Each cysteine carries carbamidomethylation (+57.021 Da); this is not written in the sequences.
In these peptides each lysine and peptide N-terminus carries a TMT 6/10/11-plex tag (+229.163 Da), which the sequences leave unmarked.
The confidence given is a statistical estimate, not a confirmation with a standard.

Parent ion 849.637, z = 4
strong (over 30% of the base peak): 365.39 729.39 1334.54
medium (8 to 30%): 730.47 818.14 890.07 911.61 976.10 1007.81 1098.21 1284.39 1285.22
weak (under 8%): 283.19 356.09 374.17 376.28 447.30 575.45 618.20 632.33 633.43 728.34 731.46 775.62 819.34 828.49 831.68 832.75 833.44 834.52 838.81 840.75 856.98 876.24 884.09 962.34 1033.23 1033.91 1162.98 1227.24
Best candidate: DEDEEDEEDKEEDEEEDVPGQAK (secure, 99%)
Mods: only the fixed ones | Bond coverage: 12 of 22 | Protein: Calreticulin (CALR, P27797) | Location: 392-414 | Taxon: Homo sapiens | Measured neutral mass: 3394.519 Da | Order taken from the database: D1-D6, E7-E11
Assignments:
- 376.28: y1
- 447.30: y2
- 575.45: y3
- 632.33: y4
- 729.39: y5
- 365.39: y5^2
- 828.49: y6
- 962.34: b6
- 911.61: b11^2
- 976.10: b12^2
- 1033.91: b13^2
- 1098.21: b14^2
- 1227.24: b16^2
- 1284.39: b17^2
- 1334.54: b18^2
- 633.43: y4+i
- 730.47: y5+i

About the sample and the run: Species of origin: Homo sapiens. Experimental condition: material: cells; health: high grade serous ovarian cancer; extract: acetyl-lysine peptide enrichment (acetylome); multiplexed conditions: cell line pairs (platinum-sensitive and resistant), carboplatin 8 h, 24 h or vehicle, plus bridge channel. Proteolysis: trypsin. Spectra from Orbitrap Fusion, fragmentation method CID. Expect fragment mass errors of up to 0.5 m/z.